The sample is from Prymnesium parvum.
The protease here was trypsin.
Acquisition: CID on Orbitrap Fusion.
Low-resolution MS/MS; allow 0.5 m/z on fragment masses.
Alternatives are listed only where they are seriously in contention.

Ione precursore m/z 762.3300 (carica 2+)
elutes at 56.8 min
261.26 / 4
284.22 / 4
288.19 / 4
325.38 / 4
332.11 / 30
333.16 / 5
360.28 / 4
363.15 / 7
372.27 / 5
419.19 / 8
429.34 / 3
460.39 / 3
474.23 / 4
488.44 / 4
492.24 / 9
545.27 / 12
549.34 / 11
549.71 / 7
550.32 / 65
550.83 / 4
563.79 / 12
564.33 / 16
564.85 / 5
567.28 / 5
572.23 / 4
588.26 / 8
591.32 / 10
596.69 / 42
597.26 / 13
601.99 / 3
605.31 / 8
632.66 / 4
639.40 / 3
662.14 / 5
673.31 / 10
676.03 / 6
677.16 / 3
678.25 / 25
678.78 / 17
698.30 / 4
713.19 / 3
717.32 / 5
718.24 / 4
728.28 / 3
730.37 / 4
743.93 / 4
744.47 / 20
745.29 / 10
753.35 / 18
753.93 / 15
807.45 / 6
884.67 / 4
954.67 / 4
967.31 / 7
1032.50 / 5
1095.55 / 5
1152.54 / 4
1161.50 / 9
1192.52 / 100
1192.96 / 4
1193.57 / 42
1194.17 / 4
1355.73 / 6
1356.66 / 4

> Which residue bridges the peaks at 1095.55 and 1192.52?
Difference 96.97, in line with proline (P) (residue mass 97.05).

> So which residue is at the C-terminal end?
Arginine, written R.

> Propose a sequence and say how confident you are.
{"PAYPQC[+57.0215]TDVEMGR": "secure"}

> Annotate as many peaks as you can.
363.15	y3 +MGR
492.24	y4 +E
591.32	y5 +V
807.45	y7 +TD
967.31	y8 +C[+57.0215]
1095.55	y9 +Q
1192.52	y10 +P
596.69	y10^2+
1355.73	y11 +Y
678.25	y11^2+
332.11	b3 +PAY
429.34	b4 +P
717.32	b6 +QC[+57.0215]
1032.50	b9 +TDV
1161.50	b10 +E
474.23	y4-18
753.35	p-18^2+
1356.66	y11 13C

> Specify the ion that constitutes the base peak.
Identity of m/z 1192.52: y10 - the last 10 residues (PQCTDVEMGR), charge 1+.